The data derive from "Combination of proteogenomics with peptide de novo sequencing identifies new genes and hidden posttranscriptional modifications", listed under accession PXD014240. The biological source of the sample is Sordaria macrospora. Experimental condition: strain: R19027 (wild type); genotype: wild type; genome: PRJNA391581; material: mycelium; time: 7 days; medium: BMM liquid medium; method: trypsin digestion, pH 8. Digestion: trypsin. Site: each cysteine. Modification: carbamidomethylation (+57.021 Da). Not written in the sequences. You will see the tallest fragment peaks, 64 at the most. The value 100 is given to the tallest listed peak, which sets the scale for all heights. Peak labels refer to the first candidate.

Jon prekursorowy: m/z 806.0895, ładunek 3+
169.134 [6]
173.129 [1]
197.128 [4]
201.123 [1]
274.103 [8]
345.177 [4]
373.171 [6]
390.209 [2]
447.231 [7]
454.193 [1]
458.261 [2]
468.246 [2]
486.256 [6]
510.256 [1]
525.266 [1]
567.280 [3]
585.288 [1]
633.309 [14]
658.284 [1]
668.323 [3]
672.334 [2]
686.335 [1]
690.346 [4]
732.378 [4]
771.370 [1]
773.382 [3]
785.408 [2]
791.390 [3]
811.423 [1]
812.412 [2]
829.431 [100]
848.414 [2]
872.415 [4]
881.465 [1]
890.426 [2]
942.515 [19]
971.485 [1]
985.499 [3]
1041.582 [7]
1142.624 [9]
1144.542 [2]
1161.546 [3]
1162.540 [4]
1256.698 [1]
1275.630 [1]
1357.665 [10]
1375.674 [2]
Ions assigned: 829.43 [y8+]; 942.52 [y9+]; 633.31 [y6+]; 1357.67 [b14-H2O+]; 1142.62 [y11+]; 274.10 [b3+]; 447.23 [y5+]; 1041.58 [y10+]; 486.26 [b5+]; 373.17 [b4+]; 169.13 [int(PV-CO)]; 732.38 [y7+]; 690.35 [b7+]; 197.13 [int(PV)]; 345.18 [a4+]; 1162.54 [b12+ 13C]; 1161.55 [b12+]; 791.39 [b8+]; 773.38 [b8-H2O+]; 458.26 [a5+]; 468.25 [b5-H2O+]; 672.33 [b7-H2O+]; 812.41 [y8-NH3+]; 1375.67 [b14+]; 848.41 [b9+]; 390.21 [y4+]; 525.27 [b6-H2O+]; 201.12 [int(TV)]; 173.13 [int(TV-CO)]; 811.42 [y8-H2O+]
Best candidate: TGDVLGFTGPSEITVLPVWGGTGR
Confidence: very high, 99%
Modified residues: none
Precursor mass error: +1.3 ppm
Share of listed intensity explained: 88%
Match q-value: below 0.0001
Source protein: Lethal giant larvae (Lgl)-like C-terminal domain-containing protein (SMACR_08603, A0A8S8ZWF4)
Protein positions: 826-849
Protein's organism: Sordaria macrospora
Measured neutral mass: 2415.247 Da
Order not fixed by the main ion series: T1-D3, G6-F7, P10-E12, G21-R24